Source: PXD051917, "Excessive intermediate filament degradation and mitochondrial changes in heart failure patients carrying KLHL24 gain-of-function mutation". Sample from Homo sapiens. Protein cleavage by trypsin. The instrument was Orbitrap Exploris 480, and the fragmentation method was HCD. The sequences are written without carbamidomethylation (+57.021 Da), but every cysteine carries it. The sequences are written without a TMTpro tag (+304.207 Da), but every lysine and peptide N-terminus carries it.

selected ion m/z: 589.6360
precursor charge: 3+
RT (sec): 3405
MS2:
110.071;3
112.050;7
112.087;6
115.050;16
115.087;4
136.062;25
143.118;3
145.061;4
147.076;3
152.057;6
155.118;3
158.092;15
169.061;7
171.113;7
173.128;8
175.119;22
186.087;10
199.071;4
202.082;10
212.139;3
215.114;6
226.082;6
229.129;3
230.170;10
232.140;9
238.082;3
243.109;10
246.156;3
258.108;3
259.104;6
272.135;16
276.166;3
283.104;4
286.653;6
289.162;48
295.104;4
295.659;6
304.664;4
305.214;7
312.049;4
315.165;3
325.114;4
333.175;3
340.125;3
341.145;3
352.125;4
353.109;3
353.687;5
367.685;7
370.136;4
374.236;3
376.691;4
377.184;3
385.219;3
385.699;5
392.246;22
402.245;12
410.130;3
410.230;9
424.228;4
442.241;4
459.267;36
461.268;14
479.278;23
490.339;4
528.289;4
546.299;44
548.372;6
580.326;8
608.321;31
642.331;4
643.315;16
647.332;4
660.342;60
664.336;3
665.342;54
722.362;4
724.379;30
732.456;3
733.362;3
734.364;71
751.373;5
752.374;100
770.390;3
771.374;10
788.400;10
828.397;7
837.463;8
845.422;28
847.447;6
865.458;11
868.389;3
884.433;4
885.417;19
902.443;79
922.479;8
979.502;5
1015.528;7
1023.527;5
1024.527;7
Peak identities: 112.087 imm R-NH3, 115.050 GG internal, 143.118 LG-CO internal, 145.061 GS internal, 158.092 y1-NH3, 171.113 LG internal, 175.119 y1, 186.087 GQ internal, 202.082 NS internal, 215.114 y2-NH3, 232.140 y2, 243.109 QN internal, 259.104 NSG internal, 272.135 y3-NH3, 289.162 y3, 305.214 tag ion, 315.165 GSLG internal, 385.219 y4-NH3, 385.699 y8-H2O++, 392.246 b1, 402.245 y4, 442.241 y5-NH3, 459.267 y5, 461.268 b2-H2O, 479.278 b2, 528.289 y6-H2O, 546.299 y6, 580.326 a3, 608.321 b3, 642.331 y7-H2O, 643.315 y7-NH3, 647.332 b4-H2O, 660.342 y7, 665.342 b4, 724.379 a5, 734.364 b5-H2O, 752.374 b5, 770.390 y8-H2O, 771.374 y8-NH3, 788.400 y8, 828.397 y9-NH3, 837.463 a6, 845.422 y9, 847.447 b6-H2O, 865.458 b6, 884.433 y10-H2O, 885.417 y10-NH3, 902.443 y10, 922.479 b7, 979.502 b8, 1015.528 y11
Possible sequences:
#1 SSEGSLGGQNSGIGGR	99%
PTMs: only the fixed ones; Theoretical neutral mass: 1765.8879 Da; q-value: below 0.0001; From protein: LIM domain-containing protein 1 (LIMD1, Q9UGP4); Protein's organism: Homo sapiens; Stretches of unproven order: none